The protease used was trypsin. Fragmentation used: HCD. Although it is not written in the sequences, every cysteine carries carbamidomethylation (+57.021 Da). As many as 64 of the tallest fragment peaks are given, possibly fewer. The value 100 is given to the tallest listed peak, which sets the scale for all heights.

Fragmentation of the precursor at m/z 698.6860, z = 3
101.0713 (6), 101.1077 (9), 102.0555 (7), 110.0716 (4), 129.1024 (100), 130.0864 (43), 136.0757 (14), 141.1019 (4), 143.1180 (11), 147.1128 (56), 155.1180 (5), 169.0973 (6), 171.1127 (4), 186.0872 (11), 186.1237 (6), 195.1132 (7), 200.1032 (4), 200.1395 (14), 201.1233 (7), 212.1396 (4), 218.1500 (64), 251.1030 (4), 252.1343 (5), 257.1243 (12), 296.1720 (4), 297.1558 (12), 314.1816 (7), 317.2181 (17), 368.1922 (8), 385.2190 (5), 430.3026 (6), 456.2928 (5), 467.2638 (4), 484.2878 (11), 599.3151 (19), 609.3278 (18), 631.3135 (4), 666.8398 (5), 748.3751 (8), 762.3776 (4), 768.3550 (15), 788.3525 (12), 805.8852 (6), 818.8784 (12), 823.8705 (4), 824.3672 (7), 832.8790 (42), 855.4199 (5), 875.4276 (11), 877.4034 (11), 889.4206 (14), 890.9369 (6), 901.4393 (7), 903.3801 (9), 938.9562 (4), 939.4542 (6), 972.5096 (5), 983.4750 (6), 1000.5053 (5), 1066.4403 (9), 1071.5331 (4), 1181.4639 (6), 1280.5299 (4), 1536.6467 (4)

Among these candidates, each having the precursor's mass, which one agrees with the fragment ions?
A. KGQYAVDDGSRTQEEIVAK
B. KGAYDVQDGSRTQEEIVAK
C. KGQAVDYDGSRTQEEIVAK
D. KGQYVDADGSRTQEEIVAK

C
How many b and y ions does each candidate match? 16 for A, 14 for B, 22 for C and 16 for D.

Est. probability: 99%
Explained peaks:
m/z 101.0713: imm. Q
m/z 101.1077: a1+
m/z 102.0555: imm. E
m/z 129.1024: y1-H2O+
m/z 130.0864: y1-NH3+
m/z 136.0757: imm. Y
m/z 143.1180: int(AV-CO)
m/z 147.1128: y1+
m/z 169.0973: b2-NH3+
m/z 171.1127: int(AV)
m/z 186.0872: int(GQ)
m/z 186.1237: b2+
m/z 200.1032: int(QA)
m/z 200.1395: y2-H2O+
m/z 201.1233: y2-NH3+
m/z 218.1500: y2+
m/z 257.1243: int(GQA)
m/z 296.1720: b3-H2O+
m/z 297.1558: b3-NH3+
m/z 314.1816: b3+
m/z 317.2181: y3+
m/z 368.1922: b4-NH3+
m/z 385.2190: b4+
m/z 430.3026: y4+
m/z 456.2928: a5+
m/z 467.2638: b5-NH3+
m/z 484.2878: b5+
m/z 599.3151: b6+
m/z 609.3278: y11++
m/z 666.8398: y12++
m/z 748.3751: y13++
m/z 762.3776: b7+
m/z 768.3550: b14++
m/z 805.8852: y14++
m/z 823.8705: b15-H2O++
m/z 824.3672: b15-NH3++
m/z 832.8790: b15++
m/z 855.4199: y15++
m/z 877.4034: b8+
m/z 889.4206: b16++
m/z 890.9369: y16++
m/z 938.9562: b17++
m/z 939.4542: b17++ iso1
m/z 983.4750: y18++